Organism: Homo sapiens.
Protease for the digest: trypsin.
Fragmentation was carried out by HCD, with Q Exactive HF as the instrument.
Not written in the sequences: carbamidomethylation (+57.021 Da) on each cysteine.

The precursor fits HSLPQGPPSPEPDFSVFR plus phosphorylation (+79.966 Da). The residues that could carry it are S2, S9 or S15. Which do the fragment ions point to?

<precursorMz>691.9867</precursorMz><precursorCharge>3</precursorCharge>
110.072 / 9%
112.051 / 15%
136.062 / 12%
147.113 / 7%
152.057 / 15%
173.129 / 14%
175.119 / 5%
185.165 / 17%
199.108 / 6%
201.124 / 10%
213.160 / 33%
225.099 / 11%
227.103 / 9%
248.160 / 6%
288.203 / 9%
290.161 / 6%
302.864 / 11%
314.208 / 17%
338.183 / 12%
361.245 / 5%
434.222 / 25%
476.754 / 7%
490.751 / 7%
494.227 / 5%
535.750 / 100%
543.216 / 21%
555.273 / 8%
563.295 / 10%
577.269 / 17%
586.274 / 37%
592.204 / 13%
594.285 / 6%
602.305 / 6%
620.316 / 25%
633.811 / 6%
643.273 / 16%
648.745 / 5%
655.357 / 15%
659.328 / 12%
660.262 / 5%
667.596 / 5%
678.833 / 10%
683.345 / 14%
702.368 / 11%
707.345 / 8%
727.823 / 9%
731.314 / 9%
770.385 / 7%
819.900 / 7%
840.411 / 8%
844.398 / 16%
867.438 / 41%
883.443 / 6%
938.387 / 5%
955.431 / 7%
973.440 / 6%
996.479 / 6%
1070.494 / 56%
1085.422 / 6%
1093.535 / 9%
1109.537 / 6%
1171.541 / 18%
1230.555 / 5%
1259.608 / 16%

Result: site S9, HSLPQGPPS[+79.9663]PEPDFSVFR. Putting the modification on S9 matches y7++ at 434.222, y5 at 655.357 and y7 at 867.438; putting it on S15 does not. The assignment to S9 agrees with b2 at 225.099, b3 at 338.183 and b6 at 620.316, while the assignment to S2 does not.

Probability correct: 0.99
Peak identities: 110.07 immonium H | 175.12 y1 | 225.10 b2 | 338.18 b3 | 434.22 y7++ | 490.75 b10-H3PO4++ | 555.27 b11-H3PO4++ | 563.30 b5 | 602.31 b6-H2O | 620.32 b6 | 655.36 y5 | 659.33 precursor-H3PO4+++ | 678.83 y12-H3PO4++ | 707.35 y13-H3PO4++ | 727.82 y12++ | 770.39 y6 | 819.90 y15-H3PO4++ | 867.44 y7 | 883.44 b9-H3PO4 | 996.48 y8 | 1093.54 y9 | 1109.54 b11-H3PO4 | 1259.61 y11-H3PO4